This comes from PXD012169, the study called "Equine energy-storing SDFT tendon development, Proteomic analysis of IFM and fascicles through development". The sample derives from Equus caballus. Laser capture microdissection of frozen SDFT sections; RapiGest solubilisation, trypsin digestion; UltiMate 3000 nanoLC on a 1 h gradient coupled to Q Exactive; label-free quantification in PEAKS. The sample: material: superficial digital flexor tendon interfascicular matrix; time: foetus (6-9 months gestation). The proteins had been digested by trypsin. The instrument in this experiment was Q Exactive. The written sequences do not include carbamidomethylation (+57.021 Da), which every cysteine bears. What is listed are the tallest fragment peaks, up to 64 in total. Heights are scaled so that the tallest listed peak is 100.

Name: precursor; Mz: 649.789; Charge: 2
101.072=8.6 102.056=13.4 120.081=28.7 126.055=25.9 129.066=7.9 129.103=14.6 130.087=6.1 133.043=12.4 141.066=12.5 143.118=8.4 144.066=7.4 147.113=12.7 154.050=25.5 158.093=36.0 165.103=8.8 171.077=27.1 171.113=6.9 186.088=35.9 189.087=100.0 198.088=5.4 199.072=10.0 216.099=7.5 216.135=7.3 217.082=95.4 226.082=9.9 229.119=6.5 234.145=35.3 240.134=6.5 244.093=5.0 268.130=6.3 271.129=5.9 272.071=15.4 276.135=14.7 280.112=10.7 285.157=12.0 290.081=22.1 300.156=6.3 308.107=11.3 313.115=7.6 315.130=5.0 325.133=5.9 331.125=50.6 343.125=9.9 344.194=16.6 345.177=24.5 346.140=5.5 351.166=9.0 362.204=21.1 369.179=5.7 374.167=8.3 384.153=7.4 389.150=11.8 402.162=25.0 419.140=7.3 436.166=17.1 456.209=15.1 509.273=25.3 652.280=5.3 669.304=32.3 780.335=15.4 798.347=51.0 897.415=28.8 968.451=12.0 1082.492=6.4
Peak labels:
| m/z | ion |
|---|---|
| 101.072 | immonium Q |
| 102.056 | immonium E |
| 120.081 | immonium F |
| 129.103 | y_1-H2O |
| 130.087 | y_1-NH3 |
| 133.043 | immonium C(cam) |
| 143.118 | AV-CO internal |
| 147.113 | y_1 |
| 158.093 | NA-CO internal |
| 171.113 | AV internal |
| 186.088 | NA internal |
| 189.087 | a_2 |
| 198.088 | QS-H2O internal |
| 199.072 | b_2-H2O |
| 216.099 | QS internal |
| 216.135 | y_2-H2O |
| 217.082 | b_2 |
| 226.082 | EN-H2O internal |
| 229.119 | VE internal |
| 234.145 | y_2 |
| 244.093 | EN internal |
| 272.071 | EC-H2O internal |
| 276.135 | FQ internal |
| 280.112 | CF-CO internal |
| 285.157 | NAV internal |
| 290.081 | EC internal |
| 300.156 | AVE internal |
| 308.107 | CF internal |
| 313.115 | b_3-H2O |
| 315.130 | ENA internal |
| 331.125 | b_3 |
| 344.194 | y_3-H2O |
| 345.177 | y_3-NH3 |
| 362.204 | y_3 |
| 374.167 | a_4 |
| 384.153 | b_4-H2O |
| 389.150 | VEC internal |
| 402.162 | b_4 |
| 436.166 | CFQ internal |
| 509.273 | y_4 |
| 652.280 | y_5-NH3 |
| 669.304 | y_5 |
| 780.335 | y_6-H2O |
| 798.347 | y_6 |
| 897.415 | y_7 |
| 968.451 | y_8 |
| 1082.492 | y_9 |
Candidates:
1) SENAVECFQSK 0.99
Chemical formula: C53H83N15O21S
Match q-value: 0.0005
Protein match: Alpha-fetoprotein (AFP, P49066)
Protein's organism: Equus caballus